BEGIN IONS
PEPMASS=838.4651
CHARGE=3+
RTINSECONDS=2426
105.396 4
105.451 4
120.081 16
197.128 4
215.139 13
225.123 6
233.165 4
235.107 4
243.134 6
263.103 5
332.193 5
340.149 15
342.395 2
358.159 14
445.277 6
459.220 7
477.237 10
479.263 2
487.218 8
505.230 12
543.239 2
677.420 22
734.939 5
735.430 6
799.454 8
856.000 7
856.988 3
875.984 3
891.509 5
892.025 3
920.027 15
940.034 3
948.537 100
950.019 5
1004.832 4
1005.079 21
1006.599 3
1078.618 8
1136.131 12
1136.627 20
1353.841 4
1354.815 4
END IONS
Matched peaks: 120.081 is imm(F), 215.139 is a2, 225.123 is b2-H2O, 235.107 is internal DF-CO, 243.134 is b2, 263.103 is internal DF, 332.193 is y4, 340.149 is b3-H2O, 358.159 is b3, 445.277 is y5, 477.237 is a4, 487.218 is b4-H2O, 505.230 is b4, 677.420 is y13++, 734.939 is y14++, 799.454 is y15++, 856.000 is y16++, 891.509 is y17++, 920.027 is y18++, 940.034 is y19-NH3++, 948.537 is y19++, 1005.079 is y20++, 1078.618 is y21++, 1136.131 is y22++, 1136.627 is y22++ isotope, 1353.841 is y13
Peptide call: ELDFIGGALEDPKRPFVAILGGAK (99%)
Molecular formula: C116H185N29O33; Theoretical neutral mass: 2512.3690 Da; Precursor error: +1.8 ppm; Bonds covered: 12 of 23; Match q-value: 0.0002; From protein: Phosphoglycerate kinase (pgk, A0A4V1GMC8); Taxon: Eubacterium maltosivorans; Precursor neutral mass: 2512.373 Da; Residues whose order the peaks leave open: E1-L2, P12-I19, G21-K24

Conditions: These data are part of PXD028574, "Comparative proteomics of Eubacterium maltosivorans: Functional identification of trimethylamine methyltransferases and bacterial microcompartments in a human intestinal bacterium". Organism: Eubacterium maltosivorans. Sample conditions: material: cells; medium: basal medium with 2.5 g/L peptone and 2.5 g/L yeast extract; time: late exponential phase. Cleavage enzyme: trypsin. For these measurements the instrument was Orbitrap Exploris 480 and fragmentation was done by HCD.